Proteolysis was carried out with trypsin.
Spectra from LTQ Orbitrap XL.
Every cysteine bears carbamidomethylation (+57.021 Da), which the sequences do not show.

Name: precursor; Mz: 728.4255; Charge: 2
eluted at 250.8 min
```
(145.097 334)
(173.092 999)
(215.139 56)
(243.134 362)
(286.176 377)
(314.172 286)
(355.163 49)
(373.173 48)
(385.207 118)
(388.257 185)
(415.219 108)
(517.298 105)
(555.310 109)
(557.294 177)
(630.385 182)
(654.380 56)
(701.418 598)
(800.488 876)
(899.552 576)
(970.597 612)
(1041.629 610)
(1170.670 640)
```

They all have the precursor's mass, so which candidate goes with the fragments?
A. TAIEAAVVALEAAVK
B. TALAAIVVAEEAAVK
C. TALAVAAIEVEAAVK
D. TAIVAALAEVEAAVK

Best fit: A

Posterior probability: 99%
Fragment annotation: y4 = 388.257, y5 = 517.298, y6 = 630.385, y7 = 701.418, y8 = 800.488, y9 = 899.552, y10 = 970.597, y11 = 1041.629, y12 = 1170.670, b2 = 173.092, b3 = 286.176, b4 = 415.219, b6 = 557.294, a2 = 145.097, internal-IE-CO = 215.139, internal-IE = 243.134, internal-AIE = 314.172, internal-AIEA = 385.207